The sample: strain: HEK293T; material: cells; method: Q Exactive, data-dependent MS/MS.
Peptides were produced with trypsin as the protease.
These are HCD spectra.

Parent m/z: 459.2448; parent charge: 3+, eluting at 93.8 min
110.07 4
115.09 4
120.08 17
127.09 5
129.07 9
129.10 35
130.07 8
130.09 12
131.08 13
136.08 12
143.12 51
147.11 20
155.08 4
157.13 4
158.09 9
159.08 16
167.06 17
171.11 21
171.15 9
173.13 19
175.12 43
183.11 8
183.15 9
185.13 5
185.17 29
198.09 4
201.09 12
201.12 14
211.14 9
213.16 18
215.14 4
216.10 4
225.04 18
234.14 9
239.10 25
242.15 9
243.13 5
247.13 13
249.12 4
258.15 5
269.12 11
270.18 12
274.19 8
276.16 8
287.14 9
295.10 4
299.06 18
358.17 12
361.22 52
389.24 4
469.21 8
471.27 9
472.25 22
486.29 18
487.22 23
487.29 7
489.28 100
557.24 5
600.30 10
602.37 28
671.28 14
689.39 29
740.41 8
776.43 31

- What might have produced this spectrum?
  ASQAEISSLQSVR
Conf.: firm
Competing matches: nothing close

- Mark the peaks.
  175.12 y1+; 274.19 y2+; 361.22 y3+; 489.28 y4+; 602.37 y5+; 689.39 y6+; 776.43 y7+; 159.08 b2+; 287.14 b3+; 358.17 b4+; 487.22 b5+; 600.30 b6+; 158.09 y1-NH3+; 471.27 y4-H2O+; 472.25 y4-NH3+; 269.12 b3-H2O+; 469.21 b5-H2O+; 131.08 a2+; 173.13 int. IS-CO; 183.11 int. IS-H2O; 198.09 int. SQ-H2O; 201.09 int. AE; 201.12 int. IS; 215.14 int. EI-CO; 216.10 int. SQ; 242.15 int. LQ; 243.13 int. EI